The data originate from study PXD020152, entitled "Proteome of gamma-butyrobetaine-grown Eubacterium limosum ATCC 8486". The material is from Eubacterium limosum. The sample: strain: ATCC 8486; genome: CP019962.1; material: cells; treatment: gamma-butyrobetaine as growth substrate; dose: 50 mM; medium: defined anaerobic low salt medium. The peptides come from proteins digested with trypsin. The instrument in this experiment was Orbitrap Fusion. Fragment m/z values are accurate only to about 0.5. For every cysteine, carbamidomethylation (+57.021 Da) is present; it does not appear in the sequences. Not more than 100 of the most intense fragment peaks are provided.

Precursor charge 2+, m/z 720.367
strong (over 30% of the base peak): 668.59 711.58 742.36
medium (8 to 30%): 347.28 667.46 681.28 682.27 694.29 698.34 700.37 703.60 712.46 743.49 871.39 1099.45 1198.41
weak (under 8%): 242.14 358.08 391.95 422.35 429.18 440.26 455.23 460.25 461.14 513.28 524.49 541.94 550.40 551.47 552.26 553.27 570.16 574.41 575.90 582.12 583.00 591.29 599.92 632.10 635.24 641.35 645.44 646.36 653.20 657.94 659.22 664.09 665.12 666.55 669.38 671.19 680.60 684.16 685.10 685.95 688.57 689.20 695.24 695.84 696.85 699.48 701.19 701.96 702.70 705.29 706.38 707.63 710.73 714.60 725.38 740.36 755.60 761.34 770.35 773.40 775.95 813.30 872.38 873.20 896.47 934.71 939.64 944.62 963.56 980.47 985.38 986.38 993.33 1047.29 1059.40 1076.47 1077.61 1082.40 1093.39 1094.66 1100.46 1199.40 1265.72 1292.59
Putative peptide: QIVNNEPANLGDR
Confidence in the match: very high
Other contenders: none
Modified residues: none; Cleavages seen: 9 of 12; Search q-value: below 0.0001
Peak annotations: 242.14 [b2], 347.28 [y3], 455.23 [b4], 460.25 [y4], 461.14 [y4 13C], 550.40 [y10^2], 552.26 [b5-NH3], 553.27 [b5-NH3 13C], 574.41 [y5], 599.92 [y11^2], 645.44 [y6], 681.28 [b6-NH3], 682.27 [b6-NH3 13C], 698.34 [b6], 699.48 [b6 13C], 711.58 [precursor-H2O^2], 742.36 [y7], 743.49 [y7 13C], 871.39 [y8], 872.38 [y8 13C], 985.38 [y9], 986.38 [y9 13C], 1076.47 [b10-NH3], 1077.61 [b10-NH3 13C], 1082.40 [y10-NH3], 1099.45 [y10], 1100.46 [y10 13C], 1198.41 [y11], 1199.40 [y11 13C]